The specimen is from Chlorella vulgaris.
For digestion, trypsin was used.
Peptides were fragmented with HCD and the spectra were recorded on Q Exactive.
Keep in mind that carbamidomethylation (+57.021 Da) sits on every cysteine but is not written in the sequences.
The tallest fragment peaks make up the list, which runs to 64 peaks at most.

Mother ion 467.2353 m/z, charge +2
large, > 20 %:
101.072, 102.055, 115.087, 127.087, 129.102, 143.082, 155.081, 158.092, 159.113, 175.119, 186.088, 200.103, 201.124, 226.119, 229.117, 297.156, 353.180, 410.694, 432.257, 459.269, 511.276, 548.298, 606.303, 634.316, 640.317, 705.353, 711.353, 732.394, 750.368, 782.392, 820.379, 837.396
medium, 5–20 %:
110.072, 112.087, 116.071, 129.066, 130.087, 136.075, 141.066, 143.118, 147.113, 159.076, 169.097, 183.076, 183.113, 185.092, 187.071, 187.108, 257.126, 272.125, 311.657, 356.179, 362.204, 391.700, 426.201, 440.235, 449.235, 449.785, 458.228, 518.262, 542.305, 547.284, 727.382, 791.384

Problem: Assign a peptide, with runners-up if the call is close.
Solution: IDASDKER
ID confidence: 99%
Other candidates: none found

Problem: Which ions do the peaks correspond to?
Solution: 102.055 = immonium E, 112.087 = immonium R-17, 158.092 = y1-17, 175.119 = y1, 201.124 = a2, 229.117 = b2, 353.180 = y6^2, 410.694 = y7^2, 432.257 = y3, 458.228 = prec-18^2, 547.284 = y4, 634.316 = y5, 705.353 = y6, 820.379 = y7

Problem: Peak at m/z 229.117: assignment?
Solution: m/z 229.117, ion b2, the first 2 residues (ID), charge 1+.

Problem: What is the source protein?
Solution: Heat shock protein 70 (D9Q98_002598, A9XHZ1), residues 566 to 573; number of other genes with the same peptide: 1.

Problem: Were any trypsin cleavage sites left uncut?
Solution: Cleavage was missed after K6, for a total of 1.

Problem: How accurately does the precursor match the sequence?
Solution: The calculated value is m/z 467.2354, and the resulting error is -0.3 ppm.